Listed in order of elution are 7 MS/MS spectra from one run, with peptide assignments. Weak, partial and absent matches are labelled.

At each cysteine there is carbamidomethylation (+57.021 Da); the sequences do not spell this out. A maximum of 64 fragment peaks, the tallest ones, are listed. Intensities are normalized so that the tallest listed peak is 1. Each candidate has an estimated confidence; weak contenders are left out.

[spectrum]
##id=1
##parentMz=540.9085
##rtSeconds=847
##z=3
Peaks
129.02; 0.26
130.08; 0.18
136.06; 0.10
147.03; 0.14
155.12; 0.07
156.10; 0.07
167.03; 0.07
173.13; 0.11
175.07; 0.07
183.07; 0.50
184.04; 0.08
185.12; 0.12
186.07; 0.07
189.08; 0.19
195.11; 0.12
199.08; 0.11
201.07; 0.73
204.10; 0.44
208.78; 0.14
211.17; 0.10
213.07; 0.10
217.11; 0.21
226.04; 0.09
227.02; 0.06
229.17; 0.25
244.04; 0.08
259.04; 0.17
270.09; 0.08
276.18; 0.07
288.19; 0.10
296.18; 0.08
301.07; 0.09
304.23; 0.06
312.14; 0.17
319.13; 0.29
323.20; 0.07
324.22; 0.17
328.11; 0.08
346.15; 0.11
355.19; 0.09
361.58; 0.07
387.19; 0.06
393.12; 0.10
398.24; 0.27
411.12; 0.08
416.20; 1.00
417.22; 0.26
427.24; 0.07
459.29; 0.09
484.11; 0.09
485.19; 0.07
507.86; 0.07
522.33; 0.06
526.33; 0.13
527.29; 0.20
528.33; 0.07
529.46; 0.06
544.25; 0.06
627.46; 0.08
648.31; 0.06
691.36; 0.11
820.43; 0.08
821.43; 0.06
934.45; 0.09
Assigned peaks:
147.03	y1 +K
204.10	y2 +G
319.13	y3 +N[Deamidated]
416.20	y4 +P
208.78	y4^2
544.25	y5 +Q
691.36	y6 +M[Oxidation]
346.15	y6^2
820.43	y7 +E
934.45	y8 +N
229.17	b2 +EV
211.17	b2-H2O
324.22	b3-H2O
201.07	a2
417.22	y4 isotope
Plausible peptides:
1. EVLSEENEM[Oxidation]QPN[Deamidated]GK [firm, 99%]
Mods: oxidation on M9 and deamidation on N12; Precursor mass error: +3.2 ppm; Taxon: Sus scrofa; Measured neutral mass: 1619.704 Da; Order taken from the database: E1-V2, L3-E6

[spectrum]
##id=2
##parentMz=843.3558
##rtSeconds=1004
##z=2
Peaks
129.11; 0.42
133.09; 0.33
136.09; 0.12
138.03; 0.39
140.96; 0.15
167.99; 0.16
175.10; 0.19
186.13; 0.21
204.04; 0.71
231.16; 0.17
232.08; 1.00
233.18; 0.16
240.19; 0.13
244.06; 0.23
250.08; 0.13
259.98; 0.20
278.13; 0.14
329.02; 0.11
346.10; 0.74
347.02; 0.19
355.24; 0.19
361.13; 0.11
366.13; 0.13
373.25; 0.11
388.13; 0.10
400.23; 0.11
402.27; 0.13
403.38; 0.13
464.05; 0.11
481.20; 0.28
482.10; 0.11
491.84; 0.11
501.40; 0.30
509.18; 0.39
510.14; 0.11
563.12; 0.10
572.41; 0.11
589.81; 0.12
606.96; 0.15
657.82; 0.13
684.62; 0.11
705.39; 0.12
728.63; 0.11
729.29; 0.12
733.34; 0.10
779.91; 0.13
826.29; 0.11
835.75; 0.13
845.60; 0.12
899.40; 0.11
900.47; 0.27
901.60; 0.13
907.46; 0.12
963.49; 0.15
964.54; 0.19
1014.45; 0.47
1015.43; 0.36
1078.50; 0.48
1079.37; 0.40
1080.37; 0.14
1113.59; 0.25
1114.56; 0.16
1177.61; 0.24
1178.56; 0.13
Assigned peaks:
175.10	y1 +R
402.27	y4 +AVG
907.46	y8
964.54	y9 +G
1078.50	y10 +N
1177.61	y11 +V
346.10	b3 +CAN
509.18	b4 +Y
329.02	b3-NH3
133.09	a1
204.04	a2
481.20	a4
232.08	b2 or y2
136.09	Imm-Y
510.14	b4 isotope
1079.37	y10 isotope
1178.56	y11 isotope
Plausible peptides:
1. CANYVNGNM[Oxidation]EN[Deamidated]AVGR [speculative, 35%]
2. CANYVN[Deamidated]GNM[Oxidation]ENAVGR [speculative, 35%]
3. CANYVNGN[Deamidated]M[Oxidation]ENAVGR [speculative, 15%]
Localization is not certain.
Measured neutral mass: 1684.697 Da

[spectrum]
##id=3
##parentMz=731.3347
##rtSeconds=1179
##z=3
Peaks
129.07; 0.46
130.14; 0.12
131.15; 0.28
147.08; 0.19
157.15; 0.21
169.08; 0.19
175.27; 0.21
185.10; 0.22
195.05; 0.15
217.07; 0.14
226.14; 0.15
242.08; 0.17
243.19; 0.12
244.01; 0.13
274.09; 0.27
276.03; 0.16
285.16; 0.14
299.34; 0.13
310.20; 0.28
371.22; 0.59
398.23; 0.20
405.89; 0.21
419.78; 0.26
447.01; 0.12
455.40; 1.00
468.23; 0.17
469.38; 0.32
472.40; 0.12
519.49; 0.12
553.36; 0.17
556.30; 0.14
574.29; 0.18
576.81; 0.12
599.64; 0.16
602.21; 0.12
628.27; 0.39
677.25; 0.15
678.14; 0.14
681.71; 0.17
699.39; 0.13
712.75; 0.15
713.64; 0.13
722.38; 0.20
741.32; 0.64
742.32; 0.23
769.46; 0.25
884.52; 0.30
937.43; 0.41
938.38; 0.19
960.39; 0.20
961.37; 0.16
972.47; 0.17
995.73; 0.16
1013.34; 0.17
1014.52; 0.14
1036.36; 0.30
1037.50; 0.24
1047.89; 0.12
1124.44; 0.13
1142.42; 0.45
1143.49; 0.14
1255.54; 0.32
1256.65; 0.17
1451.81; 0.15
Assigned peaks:
147.08	y1 +K
310.20	y2 +Y
553.36	y4 +DK
769.46	y6 +SE
884.52	y7 +N[Deamidated]
1013.34	y8 +E
1142.42	y9 +E
1255.54	y10 +I
628.27	y10^2
1451.81	y12 +PV
602.21	y15^3 +THN
960.39	y16^2 +N[Deamidated]
274.09	b2 +LC
741.32	b6
419.78	b7^2 +P
937.43	b8 +V
469.38	b8^2
712.75	b12^2
129.07	y1-H2O
1124.44	y9-H2O
371.22	b6^2 or b3-H2O
742.32	b6 isotope
938.38	b8 isotope
1014.52	y8 isotope
1143.49	y9 isotope
1256.65	y10 isotope
Plausible peptides:
1. LCN[Deamidated]THNPVIEEN[Deamidated]SEDKYK [tentative, 55%]
2. LCNTHN[Deamidated]PVIEEN[Deamidated]SEDKYK [tentative, 40%]
Localization is not certain.
Taxon: Sus scrofa; Measured neutral mass: 2190.982 Da

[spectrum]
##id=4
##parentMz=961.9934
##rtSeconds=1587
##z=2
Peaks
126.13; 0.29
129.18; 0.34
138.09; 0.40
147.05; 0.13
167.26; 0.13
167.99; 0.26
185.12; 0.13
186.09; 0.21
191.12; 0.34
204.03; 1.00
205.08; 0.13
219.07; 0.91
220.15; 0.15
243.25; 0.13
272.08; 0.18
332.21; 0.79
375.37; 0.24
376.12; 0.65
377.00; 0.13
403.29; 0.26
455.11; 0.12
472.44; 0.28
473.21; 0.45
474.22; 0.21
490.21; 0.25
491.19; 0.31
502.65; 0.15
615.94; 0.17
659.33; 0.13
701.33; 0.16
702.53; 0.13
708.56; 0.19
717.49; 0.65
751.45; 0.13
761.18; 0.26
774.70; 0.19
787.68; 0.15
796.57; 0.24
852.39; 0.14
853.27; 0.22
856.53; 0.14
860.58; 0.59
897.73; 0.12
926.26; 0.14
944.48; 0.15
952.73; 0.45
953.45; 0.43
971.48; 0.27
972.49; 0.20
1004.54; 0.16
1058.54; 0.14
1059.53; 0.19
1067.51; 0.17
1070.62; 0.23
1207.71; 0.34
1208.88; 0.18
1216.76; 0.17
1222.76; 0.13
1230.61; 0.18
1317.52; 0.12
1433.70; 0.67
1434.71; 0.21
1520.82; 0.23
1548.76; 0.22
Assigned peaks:
147.05	y1 +K
204.03	y2 +G
376.12	y4 +GN[Deamidated]
491.19	y5 +N[Deamidated]
701.33	y7 +PI
971.48	y9 +NR
1070.62	y10 +V
1207.71	y11 +H
1433.70	y13 +PE
717.49	y13^2
1520.82	y14 +S
761.18	y14^2
796.57	y15^2 +A
219.07	b2 +AF
332.21	b3 +L
403.29	b4 +A
490.21	b5 +S
853.27	b8 +PEH
1222.76	b11 +VNR
860.58	b16^2
129.18	y1-H2O
186.09	y2-H2O
473.21	y5-H2O
472.44	b5-H2O
191.12	a2
375.37	a4
952.73	parent-H2O^2
377.00	y4 isotope
972.49	y9 isotope
1208.88	y11 isotope
1434.71	y13 isotope
Plausible peptides:
1. AFLASPEHVNRPIN[Deamidated]GN[Deamidated]GK [firm, 98%]
Mods: deamidation on N14 and deamidation on N16; Precursor mass error: +4.0 ppm; Measured neutral mass: 1921.972 Da; Order taken from the database: A1-F2, P6-E7, N10-R11, P12-I13, G15-N16

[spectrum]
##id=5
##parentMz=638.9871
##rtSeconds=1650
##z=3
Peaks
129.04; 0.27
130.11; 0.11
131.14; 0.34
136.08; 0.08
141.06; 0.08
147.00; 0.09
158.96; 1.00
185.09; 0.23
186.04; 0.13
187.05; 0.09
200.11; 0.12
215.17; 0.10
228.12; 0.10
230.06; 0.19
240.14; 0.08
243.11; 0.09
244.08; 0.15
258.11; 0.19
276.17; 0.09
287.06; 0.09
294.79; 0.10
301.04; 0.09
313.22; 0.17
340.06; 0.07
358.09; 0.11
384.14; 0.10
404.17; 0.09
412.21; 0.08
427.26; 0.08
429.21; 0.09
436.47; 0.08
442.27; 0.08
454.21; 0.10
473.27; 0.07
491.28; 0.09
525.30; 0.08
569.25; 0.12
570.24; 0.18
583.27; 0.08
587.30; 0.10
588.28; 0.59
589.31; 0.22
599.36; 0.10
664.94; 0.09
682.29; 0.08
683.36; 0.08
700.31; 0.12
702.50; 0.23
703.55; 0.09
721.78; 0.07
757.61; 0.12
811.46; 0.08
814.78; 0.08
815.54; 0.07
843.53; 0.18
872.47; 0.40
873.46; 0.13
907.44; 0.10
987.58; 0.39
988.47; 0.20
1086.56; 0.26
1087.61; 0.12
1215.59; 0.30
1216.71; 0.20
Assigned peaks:
147.00	y1 +K
276.17	y2 +E
404.17	y3 +K
491.28	y4 +S
588.28	y5 +P
294.79	y5^2
702.50	y6 +N
872.47	y8 +GL
987.58	y9 +N[Deamidated]
1086.56	y10 +V
1215.59	y11 +E
664.94	y12^2 +I
721.78	y13^2 +N
757.61	y14^2 +A
814.78	y15^2 +D
843.53	y16^2 +G
907.44	y18^2 +GA
158.96	b2 +TG
230.06	b3 +A
287.06	b4 +G
587.30	b7 +DAN
700.31	b8 +I
129.04	y1-H2O
258.11	y2-H2O
141.06	b2-H2O
384.14	b5-H2O
569.25	b7-H2O
682.29	b8-H2O
131.14	a2
570.24	b7-NH3 or y5-H2O
589.31	y5 isotope
703.55	y6 isotope
873.46	y8 isotope
988.47	y9 isotope
1087.61	y10 isotope
1216.71	y11 isotope
Plausible peptides:
1. TGAGDANIEVN[Deamidated]GLNPSKEK [firm, 98%]
Mods: deamidation on N11; Precursor mass error: +3.3 ppm; Measured neutral mass: 1913.939 Da; Order taken from the database: G12-L13

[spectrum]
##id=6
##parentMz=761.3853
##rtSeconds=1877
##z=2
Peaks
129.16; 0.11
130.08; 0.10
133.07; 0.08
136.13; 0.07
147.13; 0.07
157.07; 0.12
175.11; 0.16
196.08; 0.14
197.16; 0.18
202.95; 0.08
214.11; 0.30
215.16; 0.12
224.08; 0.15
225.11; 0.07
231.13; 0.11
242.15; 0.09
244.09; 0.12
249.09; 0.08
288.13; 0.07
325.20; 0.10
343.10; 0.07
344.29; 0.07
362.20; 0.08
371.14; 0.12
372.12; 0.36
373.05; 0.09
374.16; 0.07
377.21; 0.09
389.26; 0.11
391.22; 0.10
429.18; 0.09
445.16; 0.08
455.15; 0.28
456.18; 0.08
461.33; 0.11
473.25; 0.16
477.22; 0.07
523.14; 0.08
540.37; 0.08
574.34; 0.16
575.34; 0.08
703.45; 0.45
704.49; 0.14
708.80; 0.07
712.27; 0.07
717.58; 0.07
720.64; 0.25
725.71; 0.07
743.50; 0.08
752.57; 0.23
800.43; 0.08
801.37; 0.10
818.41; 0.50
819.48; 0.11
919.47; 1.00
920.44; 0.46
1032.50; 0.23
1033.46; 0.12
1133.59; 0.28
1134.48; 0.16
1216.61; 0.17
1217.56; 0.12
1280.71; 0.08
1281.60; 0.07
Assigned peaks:
175.11	y1 +R
461.33	y4 +SQA
574.34	y5 +L
703.45	y6 +E
818.41	y7 +N[Deamidated]
919.47	y8 +T
1032.50	y9 +L
1133.59	y10 +T
1280.71	y11 +M[Oxidation]
242.15	b2 +QL
389.26	b3 +M[Oxidation]
157.07	y1-H2O
800.43	y7-H2O
224.08	b2-H2O
371.14	b3-H2O
372.12	b3-NH3
473.25	b4-NH3
214.11	a2
801.37	b7-H2O or y7-NH3
752.57	parent-H2O^2
373.05	b3-NH3 isotope
704.49	y6 isotope
920.44	y8 isotope
1033.46	y9 isotope
1134.48	y10 isotope
1281.60	y11 isotope
Plausible peptides:
1. QLM[Oxidation]TLTN[Deamidated]ELSQAR [firm, 98%]
Mods: oxidation on M3 and deamidation on N7; Precursor mass error: +3.7 ppm; Measured neutral mass: 1520.756 Da; Order taken from the database: Q1-L2, S10-A12

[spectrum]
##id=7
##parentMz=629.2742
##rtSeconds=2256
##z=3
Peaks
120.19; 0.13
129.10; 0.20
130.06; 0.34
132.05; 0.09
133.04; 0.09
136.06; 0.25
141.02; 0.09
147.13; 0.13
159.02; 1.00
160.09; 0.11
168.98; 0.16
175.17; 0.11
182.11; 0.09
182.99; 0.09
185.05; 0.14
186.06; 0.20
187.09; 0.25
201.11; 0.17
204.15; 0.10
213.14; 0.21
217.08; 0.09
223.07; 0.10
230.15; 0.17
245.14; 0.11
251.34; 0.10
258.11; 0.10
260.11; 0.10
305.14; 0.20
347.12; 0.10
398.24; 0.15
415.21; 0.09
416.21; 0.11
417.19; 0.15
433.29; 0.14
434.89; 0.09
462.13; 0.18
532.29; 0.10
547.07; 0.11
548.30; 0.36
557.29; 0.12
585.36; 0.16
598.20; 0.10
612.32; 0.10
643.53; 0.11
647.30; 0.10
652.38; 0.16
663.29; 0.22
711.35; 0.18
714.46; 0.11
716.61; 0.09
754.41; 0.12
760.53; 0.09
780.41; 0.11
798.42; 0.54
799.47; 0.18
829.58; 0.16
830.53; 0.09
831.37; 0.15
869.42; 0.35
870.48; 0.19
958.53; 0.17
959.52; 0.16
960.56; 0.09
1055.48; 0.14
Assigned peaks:
147.13	y1 +K
204.15	y2 +G
305.14	y3 +T
433.29	y4 +Q
548.30	y5 +D
711.35	y6 +Y
798.42	y7 +S
869.42	y8 +A
1055.48	y9 +W
186.06	b2 +GQ
532.29	b5 +CGE
647.30	b6 +N[Deamidated]
831.37	b8 +LA
129.10	y1-H2O
130.06	y1-NH3
187.09	y2-NH3
415.21	y4-H2O
780.41	y7-H2O
416.21	b8^2 or y4-NH3
136.06	Imm-Y
159.02	Imm-W
799.47	y7 isotope
Plausible peptides:
1. GQCGEN[Deamidated]LAWASYDQTGK [good, 85%]
2. GQ[Deamidated]CGENLAWASYDQTGK [speculative, 10%]
Localization is not certain.
Mods: deamidation on N6; Precursor mass error: +3.1 ppm; Taxon: Sus scrofa; Measured neutral mass: 1884.801 Da; Order taken from the database: G1-Q2, C3-E5, L7-A8

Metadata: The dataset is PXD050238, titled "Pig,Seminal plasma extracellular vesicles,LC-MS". This one is from Sus scrofa domesticus. The sample: strain: Yorkshire; material: seminal plasma extracellular vesicles; extract: ultracentrifugation-isolated vesicles, urea lysis, FASP trypsin digest. For digestion, trypsin was used. These are HCD spectra acquired on Orbitrap Fusion. The fragment scans are low resolution (about ±0.5 m/z).